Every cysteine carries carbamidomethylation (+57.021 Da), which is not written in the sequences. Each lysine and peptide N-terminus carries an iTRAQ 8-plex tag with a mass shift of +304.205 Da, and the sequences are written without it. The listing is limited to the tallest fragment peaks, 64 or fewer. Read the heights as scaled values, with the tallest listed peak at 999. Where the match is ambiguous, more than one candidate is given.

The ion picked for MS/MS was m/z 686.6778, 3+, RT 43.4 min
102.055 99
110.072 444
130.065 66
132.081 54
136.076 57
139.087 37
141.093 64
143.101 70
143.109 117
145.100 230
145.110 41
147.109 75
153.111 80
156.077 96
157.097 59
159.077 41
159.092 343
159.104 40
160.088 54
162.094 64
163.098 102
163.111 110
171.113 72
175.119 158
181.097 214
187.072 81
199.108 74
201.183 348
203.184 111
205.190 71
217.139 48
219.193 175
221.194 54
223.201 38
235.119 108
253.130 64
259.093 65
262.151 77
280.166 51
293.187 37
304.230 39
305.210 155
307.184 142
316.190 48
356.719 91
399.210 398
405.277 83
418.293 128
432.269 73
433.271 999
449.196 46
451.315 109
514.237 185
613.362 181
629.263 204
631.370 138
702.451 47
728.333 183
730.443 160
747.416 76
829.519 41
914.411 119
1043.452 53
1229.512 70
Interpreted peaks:
y1 +R	175.12
y2 +S	262.15
y3 +H	399.21
y4 +D	514.24
y5 +D	629.26
y6 +V	728.33
y7 +W	914.41
y8 +E	1043.45
y10 +GE	1229.51
b1 +Q	433.27
b3 +PT	631.37
b4 +V	730.44
y7-17^2	449.20
b3-18	613.36
a1	405.28
internal-VG	157.10
internal-GE-28	159.08
internal-PT-28	171.11
internal-PT-18	181.10
internal-GE	187.07
internal-PT	199.11
internal-EE	259.09
immonium E	102.06
immonium H	110.07
immonium W	159.09
whole tag	305.21
Possible identities:
* QPTVVGEEWVDDHSR [99%]
Calculated mass: 2057.0121 Da
Mass error: -0.3 ppm
Matched intensity: 59%
Bond coverage: 12 of 14
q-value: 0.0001

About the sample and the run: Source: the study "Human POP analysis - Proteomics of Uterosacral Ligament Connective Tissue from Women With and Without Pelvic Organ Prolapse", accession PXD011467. Species: Homo sapiens. Conditions of this sample: material: uterosacral ligament connective tissue. Digestion was done with trypsin. The measurements were made on Q Exactive.